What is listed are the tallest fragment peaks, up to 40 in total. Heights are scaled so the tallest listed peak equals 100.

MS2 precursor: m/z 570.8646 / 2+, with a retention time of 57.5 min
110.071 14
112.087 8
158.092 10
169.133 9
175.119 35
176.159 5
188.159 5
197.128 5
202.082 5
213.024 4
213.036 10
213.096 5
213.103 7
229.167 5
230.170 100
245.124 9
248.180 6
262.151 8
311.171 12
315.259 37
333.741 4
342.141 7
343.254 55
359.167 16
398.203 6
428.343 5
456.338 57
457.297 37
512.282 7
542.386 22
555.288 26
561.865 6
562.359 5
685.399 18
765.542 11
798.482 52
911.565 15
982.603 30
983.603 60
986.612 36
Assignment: [TMT6plex]-IIIPVNSR 99%
PTMs: a TMT 6/10/11-plex tag on the N-terminus
Calculated mass: 1139.7229 Da
Precursor mass error: -7.3 ppm
Intensity explained: 64%
Measured neutral mass: 1139.715 Da
Order not fixed by the main ion series: I3-V5
Peak annotations: 112.087 is R-NH3 immonium, 158.092 is y1-NH3, 169.133 is int. PV-CO, 175.119 is y1, 197.128 is int. PV, 202.082 is int. NS, 230.170 is cleaved tag, 245.124 is y2-NH3, 262.151 is y2, 311.171 is int. PVN, 315.259 is a1, 343.254 is b1, 359.167 is y3-NH3, 398.203 is int. PVNS, 428.343 is a2, 456.338 is b2, 555.288 is y5-NH3, 561.865 is precursor-H2O 2+, 562.359 is precursor-NH3 2+, 685.399 is y6, 765.542 is b5, 798.482 is y7

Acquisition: The analysed material came from Equus caballus. The study asks which molecular changes drive myofibrillar myopathy (MFM) in Warmblood horses. Gluteus medius biopsies from 5 MFM and 4 control Warmblood horses were profiled by TMT10 quantitative proteomics alongside a separate mRNA-seq dataset. Snap-frozen gluteal muscle in RIPA buffer; FASP trypsin digest; C18 desalting; TMT10 labelling, pooled; OFFGEL fractionation into 12 fractions; EASY-nLC 1200 C18 nano-LC; Q Exactive HF-X, top 20 HCD. The sample: strain: Warmblood; material: gluteus medius muscle; mixed groups: myofibrillar myopathy and control horses in one TMT10 set; extract: RIPA buffer protein extract, tryptic peptides. Digestion was done with trypsin.